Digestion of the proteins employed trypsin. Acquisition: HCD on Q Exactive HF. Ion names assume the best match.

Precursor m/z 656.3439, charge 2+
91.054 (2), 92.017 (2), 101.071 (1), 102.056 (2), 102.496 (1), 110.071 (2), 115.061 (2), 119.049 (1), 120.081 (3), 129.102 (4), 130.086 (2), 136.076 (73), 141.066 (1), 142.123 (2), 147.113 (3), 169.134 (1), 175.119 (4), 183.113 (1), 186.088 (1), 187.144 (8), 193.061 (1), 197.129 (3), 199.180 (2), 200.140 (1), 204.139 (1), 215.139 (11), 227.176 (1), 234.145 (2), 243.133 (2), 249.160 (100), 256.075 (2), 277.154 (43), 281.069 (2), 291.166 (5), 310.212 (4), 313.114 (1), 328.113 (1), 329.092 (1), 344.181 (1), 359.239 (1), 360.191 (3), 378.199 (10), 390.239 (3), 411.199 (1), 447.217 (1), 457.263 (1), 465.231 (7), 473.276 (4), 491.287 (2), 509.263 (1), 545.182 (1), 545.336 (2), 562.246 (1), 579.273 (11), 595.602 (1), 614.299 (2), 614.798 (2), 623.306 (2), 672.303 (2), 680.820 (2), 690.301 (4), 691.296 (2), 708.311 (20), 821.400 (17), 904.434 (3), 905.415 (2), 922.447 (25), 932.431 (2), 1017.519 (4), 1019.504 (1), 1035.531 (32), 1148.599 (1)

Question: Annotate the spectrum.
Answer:
- 147.113: y1
- 234.145: y2
- 291.166: y3
- 378.199: y4
- 465.231: y5
- 579.273: y6
- 708.311: y7
- 821.400: y8
- 411.199: y8^2
- 922.447: y9
- 1035.531: y10
- 277.154: b2
- 390.239: b3
- 491.287: b4
- 129.102: y1-18
- 130.086: y1-17
- 360.191: y4-18
- 447.217: y5-18
- 562.246: y6-17
- 690.301: y7-18
- 691.296: y7-17
- 904.434: y9-18
- 905.415: y9-17
- 1017.519: y10-18
- 509.263: y10-18^2
- 473.276: b4-18
- 249.160: a2
- 187.144: LT-28 internal
- 197.129: LT-18 internal
- 199.180: IL-28 internal
- 215.139: LT internal
- 227.176: IL internal
- 243.133: IE internal
- 344.181: TIE internal
- 457.263: LTIE internal
- 102.056: imm. E
- 136.076: imm. Y

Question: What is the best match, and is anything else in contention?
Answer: YILTIENSSGSK
Assignment confidence: high
Lower-ranked matches: none in contention

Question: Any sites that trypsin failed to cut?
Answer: None were missed.

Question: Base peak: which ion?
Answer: Peak at m/z 249.160, assigned a2: the first 2 residues (YI), charge 1+, minus CO.

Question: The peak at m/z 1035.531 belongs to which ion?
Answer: mz=1035.531; ion=y10; description=the last 10 residues (LTIENSSGSK), charge 1+

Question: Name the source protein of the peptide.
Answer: Titin (A0A480SN35), residues 16704 to 16715 (not unique: other genes encoding it, 19).